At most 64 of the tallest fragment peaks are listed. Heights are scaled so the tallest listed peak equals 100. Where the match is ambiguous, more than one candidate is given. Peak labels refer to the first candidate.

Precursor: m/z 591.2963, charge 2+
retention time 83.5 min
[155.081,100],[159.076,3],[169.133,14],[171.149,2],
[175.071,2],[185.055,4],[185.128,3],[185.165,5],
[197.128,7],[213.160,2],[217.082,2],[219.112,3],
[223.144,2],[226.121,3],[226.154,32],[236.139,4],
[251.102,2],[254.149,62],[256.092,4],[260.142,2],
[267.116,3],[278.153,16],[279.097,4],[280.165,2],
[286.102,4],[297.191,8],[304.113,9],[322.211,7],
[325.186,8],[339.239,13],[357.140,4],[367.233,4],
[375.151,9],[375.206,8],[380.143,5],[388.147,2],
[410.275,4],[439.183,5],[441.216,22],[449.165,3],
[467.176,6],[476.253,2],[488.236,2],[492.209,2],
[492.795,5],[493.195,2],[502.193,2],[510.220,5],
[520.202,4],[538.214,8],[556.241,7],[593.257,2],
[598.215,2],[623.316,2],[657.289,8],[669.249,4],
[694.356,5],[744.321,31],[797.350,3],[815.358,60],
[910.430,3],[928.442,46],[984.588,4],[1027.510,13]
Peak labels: 278.153 [y2 +MK]; 441.216 [y3 +Y]; 556.241 [y4 +D]; 657.289 [y5 +T]; 744.321 [y6 +S]; 815.358 [y7 +A]; 928.442 [y8 +I]; 1027.510 [y9 +V]; 155.081 [b2 +GP]; 254.149 [b3 +V]; 367.233 [b4 +I]; 260.142 [y2-H2O]; 797.350 [y7-H2O]; 910.430 [y8-H2O]; 236.139 [b3-H2O]; 226.154 [a3]; 339.239 [a4]; 159.076 [internal-AS]; 169.133 [internal-PV-CO]; 185.128 [internal-IA]; 185.165 [internal-VI-CO]; 197.128 [internal-PV]; 213.160 [internal-VI]; 217.082 [internal-TD]; 251.102 [internal-DY-CO]; 279.097 [internal-DY]; 286.102 [internal-STD-H2O]; 304.113 [internal-STD]; 375.151 [internal-ASTD]; 380.143 [internal-TDY]; 467.176 [internal-STDY]
Proposed peptides:
1. GPVIASTDYMK: 99%
Molecular formula: C52H84N12O17S | Intensity explained: 80% | Source protein: Pyruvate dehydrogenase E1 component (aceE, Q59637) | Position in protein: 791-801 | Order not shown by the fragments: G1-P2, M10-K11

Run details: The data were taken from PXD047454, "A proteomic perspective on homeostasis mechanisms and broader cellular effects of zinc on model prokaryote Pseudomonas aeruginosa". Derived from Pseudomonas aeruginosa PAO1. Experimental condition: material: cells; medium: M9 minimal medium; time: 16 h (mid-log phase). Protease used: trypsin. Data were collected on Q Exactive.